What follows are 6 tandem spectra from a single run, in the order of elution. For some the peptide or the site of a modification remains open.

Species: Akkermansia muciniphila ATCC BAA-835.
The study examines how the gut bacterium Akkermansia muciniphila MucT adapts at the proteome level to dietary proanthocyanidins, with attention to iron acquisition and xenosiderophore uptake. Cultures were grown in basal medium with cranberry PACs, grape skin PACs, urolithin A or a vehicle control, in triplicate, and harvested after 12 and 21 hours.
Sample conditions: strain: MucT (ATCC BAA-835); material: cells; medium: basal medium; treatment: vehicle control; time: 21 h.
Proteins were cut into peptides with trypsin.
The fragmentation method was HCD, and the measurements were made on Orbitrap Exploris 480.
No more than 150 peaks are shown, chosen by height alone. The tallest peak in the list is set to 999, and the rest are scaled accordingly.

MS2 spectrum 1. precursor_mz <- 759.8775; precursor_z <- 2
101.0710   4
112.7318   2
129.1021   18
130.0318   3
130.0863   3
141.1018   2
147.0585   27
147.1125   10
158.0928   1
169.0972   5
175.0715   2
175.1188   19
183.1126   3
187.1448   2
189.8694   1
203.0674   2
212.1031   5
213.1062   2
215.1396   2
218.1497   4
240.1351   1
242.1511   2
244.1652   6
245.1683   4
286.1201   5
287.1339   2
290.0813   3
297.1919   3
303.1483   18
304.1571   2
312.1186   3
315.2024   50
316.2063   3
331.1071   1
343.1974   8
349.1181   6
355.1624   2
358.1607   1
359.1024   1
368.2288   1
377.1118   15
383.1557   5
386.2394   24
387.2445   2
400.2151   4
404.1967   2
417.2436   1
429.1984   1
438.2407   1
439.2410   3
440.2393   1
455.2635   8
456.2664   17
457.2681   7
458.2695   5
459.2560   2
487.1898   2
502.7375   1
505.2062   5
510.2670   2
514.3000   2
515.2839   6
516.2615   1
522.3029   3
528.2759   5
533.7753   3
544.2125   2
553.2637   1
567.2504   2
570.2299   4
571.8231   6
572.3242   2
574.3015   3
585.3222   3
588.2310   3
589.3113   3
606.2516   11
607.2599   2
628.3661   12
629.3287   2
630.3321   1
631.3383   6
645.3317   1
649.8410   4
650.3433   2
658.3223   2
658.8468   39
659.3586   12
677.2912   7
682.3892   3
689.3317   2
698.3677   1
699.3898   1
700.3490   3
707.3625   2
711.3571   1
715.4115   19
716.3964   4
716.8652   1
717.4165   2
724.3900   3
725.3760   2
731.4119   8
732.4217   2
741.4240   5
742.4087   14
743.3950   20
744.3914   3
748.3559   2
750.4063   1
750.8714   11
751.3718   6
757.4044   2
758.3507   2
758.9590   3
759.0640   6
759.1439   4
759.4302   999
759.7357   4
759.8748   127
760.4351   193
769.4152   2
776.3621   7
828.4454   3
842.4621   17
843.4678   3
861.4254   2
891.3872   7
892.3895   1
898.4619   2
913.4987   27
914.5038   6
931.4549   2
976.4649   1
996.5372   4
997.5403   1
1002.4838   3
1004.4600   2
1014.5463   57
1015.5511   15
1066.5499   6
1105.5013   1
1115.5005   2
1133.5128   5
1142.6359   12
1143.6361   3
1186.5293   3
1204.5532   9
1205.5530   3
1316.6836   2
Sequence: no peptide assigned

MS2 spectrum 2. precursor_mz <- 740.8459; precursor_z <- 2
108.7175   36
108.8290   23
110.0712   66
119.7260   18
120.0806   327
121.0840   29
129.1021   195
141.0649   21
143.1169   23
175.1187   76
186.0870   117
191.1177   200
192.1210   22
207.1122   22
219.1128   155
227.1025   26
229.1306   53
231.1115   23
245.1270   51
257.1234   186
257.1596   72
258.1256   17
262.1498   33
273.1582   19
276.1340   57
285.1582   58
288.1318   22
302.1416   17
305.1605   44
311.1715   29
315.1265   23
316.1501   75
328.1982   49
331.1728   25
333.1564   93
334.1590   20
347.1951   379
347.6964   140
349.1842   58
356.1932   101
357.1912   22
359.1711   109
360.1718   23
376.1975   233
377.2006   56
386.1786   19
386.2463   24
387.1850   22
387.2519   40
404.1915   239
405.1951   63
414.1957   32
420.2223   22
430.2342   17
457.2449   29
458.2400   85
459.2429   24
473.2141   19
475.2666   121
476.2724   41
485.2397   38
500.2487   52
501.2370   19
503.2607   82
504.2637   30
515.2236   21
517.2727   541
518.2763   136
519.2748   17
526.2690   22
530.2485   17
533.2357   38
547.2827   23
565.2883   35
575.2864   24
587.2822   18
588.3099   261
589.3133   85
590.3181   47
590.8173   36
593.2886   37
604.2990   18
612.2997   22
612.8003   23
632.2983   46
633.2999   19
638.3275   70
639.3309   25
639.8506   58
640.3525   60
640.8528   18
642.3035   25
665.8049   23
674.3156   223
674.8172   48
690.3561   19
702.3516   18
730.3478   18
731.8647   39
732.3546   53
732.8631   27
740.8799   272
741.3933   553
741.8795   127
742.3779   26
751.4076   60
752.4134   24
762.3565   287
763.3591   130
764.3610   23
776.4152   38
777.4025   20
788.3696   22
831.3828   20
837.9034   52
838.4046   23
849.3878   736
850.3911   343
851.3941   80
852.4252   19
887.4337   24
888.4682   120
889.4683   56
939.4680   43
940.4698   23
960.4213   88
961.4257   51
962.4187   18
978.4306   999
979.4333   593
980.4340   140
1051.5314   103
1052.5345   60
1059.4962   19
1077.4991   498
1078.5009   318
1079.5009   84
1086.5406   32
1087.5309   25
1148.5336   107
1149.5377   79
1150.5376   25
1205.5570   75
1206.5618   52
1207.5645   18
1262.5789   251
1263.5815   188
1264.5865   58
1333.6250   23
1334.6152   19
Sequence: no reliable match
Part of the spectrum fits: SDVKYHLGYAATR, 2+, precursor 740.88. Ions: y1 175.1187, b5 593.2886, y6 638.3275, b6 730.3478, y7 751.4076, y8 888.4682, y9 1051.5314

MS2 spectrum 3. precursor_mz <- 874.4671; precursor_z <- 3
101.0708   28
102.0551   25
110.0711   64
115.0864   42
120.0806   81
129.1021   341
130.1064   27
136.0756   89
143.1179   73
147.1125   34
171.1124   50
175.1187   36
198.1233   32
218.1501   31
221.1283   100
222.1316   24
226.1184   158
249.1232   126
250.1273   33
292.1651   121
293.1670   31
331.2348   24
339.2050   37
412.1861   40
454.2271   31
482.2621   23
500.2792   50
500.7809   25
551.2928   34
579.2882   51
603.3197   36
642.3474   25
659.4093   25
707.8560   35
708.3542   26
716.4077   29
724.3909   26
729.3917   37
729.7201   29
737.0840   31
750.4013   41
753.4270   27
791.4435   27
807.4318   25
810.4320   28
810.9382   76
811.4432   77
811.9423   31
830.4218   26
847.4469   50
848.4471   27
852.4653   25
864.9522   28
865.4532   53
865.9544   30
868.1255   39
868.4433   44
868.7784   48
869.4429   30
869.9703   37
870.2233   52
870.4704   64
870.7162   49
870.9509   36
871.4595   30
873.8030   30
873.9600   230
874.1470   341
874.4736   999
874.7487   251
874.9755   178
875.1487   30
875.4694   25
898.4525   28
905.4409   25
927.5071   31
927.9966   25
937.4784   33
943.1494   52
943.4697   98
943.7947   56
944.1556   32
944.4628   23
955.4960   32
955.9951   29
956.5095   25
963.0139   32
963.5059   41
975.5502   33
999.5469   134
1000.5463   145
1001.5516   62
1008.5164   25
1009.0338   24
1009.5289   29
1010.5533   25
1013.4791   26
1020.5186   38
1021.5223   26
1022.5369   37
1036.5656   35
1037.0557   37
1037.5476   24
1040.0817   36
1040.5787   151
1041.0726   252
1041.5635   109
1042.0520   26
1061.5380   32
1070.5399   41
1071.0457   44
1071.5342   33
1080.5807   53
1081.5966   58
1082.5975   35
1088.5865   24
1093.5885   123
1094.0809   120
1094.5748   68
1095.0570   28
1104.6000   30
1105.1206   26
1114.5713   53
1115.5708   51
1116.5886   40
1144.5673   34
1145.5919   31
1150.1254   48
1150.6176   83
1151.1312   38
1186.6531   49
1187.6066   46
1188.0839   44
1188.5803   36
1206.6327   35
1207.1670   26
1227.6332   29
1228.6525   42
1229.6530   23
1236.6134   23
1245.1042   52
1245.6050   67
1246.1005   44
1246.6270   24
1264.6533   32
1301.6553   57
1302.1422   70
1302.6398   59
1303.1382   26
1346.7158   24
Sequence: unassigned
Part of the spectrum fits: TFYKPALAELEKLDPQDASGILAK, 3+, precursor 873.48. Ions: y1 147.1125, y2 218.1501, b2 249.1232, y3 331.2348, b3 412.1861, y7 659.4093, y10 999.5469, y11 1114.5713

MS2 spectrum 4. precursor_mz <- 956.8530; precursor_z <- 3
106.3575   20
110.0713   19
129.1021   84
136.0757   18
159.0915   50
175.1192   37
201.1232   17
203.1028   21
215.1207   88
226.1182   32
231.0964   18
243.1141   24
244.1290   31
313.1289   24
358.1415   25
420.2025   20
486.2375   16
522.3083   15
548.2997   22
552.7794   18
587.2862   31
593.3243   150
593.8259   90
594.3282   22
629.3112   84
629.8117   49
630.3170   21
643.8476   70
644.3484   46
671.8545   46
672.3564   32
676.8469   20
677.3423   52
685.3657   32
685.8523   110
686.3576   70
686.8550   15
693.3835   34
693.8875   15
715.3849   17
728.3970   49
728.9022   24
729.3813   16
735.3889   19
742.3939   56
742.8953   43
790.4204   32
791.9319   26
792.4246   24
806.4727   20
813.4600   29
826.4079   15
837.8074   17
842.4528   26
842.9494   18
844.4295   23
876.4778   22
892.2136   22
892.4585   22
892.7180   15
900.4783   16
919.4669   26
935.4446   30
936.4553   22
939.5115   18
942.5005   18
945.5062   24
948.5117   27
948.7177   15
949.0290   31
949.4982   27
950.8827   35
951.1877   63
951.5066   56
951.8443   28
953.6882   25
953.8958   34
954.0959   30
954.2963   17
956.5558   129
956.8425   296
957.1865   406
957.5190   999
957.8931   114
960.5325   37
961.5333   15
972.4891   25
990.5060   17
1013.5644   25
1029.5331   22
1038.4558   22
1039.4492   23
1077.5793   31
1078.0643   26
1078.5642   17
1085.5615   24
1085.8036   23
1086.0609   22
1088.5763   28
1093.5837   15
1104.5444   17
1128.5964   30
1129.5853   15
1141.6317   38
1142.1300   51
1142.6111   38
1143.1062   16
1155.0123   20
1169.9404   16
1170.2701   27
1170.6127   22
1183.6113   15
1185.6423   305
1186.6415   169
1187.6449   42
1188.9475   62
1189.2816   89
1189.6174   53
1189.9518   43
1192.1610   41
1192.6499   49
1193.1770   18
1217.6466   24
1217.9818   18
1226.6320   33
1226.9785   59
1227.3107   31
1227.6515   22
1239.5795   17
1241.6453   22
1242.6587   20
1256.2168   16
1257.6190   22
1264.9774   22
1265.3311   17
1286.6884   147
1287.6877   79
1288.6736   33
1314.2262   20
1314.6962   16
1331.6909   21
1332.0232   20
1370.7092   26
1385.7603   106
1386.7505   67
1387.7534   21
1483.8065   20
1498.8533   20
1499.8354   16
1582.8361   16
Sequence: unknown

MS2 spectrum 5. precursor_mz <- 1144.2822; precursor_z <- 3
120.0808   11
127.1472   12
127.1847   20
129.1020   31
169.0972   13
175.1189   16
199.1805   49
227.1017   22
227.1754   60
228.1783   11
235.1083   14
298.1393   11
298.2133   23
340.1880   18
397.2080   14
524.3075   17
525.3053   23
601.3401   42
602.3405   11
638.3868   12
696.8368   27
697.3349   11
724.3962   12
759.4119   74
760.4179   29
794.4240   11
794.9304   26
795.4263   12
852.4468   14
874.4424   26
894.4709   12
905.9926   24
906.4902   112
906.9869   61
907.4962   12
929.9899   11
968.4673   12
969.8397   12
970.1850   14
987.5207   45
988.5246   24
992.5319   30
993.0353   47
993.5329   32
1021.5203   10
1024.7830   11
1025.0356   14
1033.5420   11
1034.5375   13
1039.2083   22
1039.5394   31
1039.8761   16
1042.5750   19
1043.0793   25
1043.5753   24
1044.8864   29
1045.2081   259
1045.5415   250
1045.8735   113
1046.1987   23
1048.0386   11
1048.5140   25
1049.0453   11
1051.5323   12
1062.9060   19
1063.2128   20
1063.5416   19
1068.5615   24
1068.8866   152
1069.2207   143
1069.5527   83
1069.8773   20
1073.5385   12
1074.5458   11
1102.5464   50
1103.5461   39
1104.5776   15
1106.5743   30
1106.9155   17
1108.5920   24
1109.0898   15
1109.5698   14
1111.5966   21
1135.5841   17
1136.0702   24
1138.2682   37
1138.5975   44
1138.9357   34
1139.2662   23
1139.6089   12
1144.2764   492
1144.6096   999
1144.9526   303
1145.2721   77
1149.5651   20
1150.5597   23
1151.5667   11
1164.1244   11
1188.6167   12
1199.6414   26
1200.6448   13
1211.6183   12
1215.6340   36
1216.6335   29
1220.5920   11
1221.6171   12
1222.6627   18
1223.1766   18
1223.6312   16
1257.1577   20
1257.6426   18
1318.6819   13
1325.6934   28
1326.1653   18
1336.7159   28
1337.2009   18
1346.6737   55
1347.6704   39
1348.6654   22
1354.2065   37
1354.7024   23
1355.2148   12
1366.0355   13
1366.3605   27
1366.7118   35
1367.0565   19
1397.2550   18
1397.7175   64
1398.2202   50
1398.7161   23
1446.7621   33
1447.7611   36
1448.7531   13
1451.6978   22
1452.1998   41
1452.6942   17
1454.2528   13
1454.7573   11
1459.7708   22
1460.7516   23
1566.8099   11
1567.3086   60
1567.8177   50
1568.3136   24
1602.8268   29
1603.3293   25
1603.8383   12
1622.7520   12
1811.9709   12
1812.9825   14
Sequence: no reliable match

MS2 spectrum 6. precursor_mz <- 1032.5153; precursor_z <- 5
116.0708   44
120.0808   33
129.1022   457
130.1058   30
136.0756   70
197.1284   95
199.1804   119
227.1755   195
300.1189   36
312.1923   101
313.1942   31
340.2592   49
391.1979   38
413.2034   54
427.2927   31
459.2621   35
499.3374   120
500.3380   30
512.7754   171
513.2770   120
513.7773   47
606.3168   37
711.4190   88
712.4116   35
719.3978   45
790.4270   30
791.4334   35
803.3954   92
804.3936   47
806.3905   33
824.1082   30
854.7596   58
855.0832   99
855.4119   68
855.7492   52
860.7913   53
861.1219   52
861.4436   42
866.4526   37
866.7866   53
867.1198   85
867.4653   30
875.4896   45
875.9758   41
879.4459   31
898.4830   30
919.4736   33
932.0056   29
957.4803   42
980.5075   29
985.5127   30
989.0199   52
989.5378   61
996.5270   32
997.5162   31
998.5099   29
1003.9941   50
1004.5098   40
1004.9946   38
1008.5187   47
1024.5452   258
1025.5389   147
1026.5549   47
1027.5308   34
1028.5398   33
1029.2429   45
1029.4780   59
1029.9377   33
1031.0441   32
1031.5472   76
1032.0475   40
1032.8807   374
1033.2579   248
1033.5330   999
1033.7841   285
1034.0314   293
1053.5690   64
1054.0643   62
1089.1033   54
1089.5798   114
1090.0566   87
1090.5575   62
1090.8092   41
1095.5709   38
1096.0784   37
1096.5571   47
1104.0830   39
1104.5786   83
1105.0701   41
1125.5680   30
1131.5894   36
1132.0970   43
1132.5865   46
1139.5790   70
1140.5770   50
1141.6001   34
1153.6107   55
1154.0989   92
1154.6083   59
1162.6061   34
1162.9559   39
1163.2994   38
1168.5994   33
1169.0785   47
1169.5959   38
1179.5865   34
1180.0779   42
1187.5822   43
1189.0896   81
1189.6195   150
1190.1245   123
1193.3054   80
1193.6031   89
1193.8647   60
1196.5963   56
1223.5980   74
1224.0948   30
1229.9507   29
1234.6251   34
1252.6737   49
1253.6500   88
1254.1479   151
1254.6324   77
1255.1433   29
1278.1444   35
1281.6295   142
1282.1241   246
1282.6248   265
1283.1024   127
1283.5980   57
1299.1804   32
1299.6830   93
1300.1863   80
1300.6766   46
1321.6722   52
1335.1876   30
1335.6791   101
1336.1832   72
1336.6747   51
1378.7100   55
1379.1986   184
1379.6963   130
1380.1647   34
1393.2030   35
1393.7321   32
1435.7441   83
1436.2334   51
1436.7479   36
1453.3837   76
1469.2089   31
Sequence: none found
Part of the spectrum fits: ILLSYEAEAENISTDDVIDHILTKVPVP, 3+, precursor 1032.22. Ions: y1 116.0708, b2 227.1755, y3 312.1923, b3 340.2592, b4 427.2927, b6 719.3978, b8 919.4736